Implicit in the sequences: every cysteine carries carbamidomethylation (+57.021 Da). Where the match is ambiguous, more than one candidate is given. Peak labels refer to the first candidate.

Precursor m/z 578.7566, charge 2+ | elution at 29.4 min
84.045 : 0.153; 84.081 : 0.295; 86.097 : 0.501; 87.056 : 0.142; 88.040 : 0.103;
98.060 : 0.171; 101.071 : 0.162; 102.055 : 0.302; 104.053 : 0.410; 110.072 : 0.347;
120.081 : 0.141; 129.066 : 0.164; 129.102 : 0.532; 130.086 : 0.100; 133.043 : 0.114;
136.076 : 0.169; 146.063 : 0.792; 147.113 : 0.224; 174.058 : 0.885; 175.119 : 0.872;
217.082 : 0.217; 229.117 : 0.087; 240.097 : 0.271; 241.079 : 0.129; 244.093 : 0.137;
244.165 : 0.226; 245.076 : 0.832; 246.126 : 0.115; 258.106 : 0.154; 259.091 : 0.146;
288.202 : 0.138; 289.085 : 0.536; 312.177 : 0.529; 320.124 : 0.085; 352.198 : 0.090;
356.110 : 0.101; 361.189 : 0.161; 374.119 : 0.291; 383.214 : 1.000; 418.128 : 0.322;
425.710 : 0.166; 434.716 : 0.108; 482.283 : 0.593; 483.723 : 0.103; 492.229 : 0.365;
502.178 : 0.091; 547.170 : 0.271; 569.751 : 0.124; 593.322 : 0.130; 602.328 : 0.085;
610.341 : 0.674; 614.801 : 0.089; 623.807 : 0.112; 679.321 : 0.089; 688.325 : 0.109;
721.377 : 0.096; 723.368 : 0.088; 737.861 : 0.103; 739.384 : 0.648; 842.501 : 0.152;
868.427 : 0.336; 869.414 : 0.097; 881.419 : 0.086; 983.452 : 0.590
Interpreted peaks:
ion	m/z
y1 +R	175.119
y2 +H	312.177
y3 +A	383.214
y4 +V	482.283
y5 +Q	610.341
y6 +E	739.384
y7 +E	868.427
y7^2+	434.716
y8 +D	983.452
y8^2+	492.229
b1 +[Acetyl]-M	174.058
b2 +D	289.085
b3 +E	418.128
b4 +E	547.170
y6-18	721.377
y6-18^2+	361.189
y7-18^2+	425.710
a1	146.063
precursor-18^2+	569.751
internal DE-28	217.082
internal EQ-18	240.097
internal DE	245.076
internal EQ	258.106
internal EE	259.091
internal DEE-18	356.110
internal DEE	374.119
internal DEEQ	502.178
imm. E-18	84.045
imm. D	88.040
imm. Q	101.071
imm. E	102.055
imm. M	104.053
imm. H	110.072
Match: [Acetyl]-MDEEQVAHR (prob. 0.99)
Error: +0.7 ppm | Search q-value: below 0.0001 | Species: Nasonia vitripennis | Neutral mass: 1155.499 Da

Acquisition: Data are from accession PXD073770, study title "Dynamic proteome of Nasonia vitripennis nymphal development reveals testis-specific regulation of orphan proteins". Sampled organism(s): Nasonia vitripennis. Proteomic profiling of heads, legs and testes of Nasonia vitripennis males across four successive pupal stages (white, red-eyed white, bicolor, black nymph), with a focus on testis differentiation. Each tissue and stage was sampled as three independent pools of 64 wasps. Proteins were cut into peptides with trypsin. Measured on Q Exactive HF.